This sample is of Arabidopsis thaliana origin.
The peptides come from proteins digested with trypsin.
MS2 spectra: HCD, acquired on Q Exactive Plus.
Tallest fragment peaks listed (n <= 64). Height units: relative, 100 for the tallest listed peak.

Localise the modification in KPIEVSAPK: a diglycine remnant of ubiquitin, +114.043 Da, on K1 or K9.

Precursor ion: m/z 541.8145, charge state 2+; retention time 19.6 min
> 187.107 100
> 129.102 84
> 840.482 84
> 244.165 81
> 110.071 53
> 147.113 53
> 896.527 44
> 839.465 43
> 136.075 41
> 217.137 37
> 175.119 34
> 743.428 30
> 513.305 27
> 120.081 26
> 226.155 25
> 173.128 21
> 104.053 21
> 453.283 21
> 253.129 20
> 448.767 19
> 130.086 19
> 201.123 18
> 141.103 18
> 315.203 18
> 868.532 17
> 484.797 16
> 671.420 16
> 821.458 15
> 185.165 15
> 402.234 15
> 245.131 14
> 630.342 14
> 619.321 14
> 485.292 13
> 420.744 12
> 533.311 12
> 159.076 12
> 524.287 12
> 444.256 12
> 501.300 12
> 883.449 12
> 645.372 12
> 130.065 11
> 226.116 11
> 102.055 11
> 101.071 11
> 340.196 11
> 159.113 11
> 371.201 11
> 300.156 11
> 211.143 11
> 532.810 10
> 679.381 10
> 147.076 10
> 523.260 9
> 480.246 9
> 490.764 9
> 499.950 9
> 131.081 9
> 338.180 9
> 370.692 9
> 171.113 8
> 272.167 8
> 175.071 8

A modification at K1 accounts for y1 at 147.113, y2 at 244.165 and y8 at 840.482, whereas one at K9 does not. Modification site K1, peptide K(gg)PIEVSAPK.

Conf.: 0.99
Matched peaks:
147.113 → y1
244.165 → y2
315.203 → y3
402.234 → y4
501.300 → y5
630.342 → y6
743.428 → y7
840.482 → y8
420.744 → y8^2
340.196 → b2
453.283 → b3
839.465 → b7
129.102 → y1-H2O
130.086 → y1-NH3
226.155 → y2-H2O
821.458 → b7-H2O
532.810 → prec-H2O^2
102.055 → immonium E
533.311 → prec-H2O^2 isotope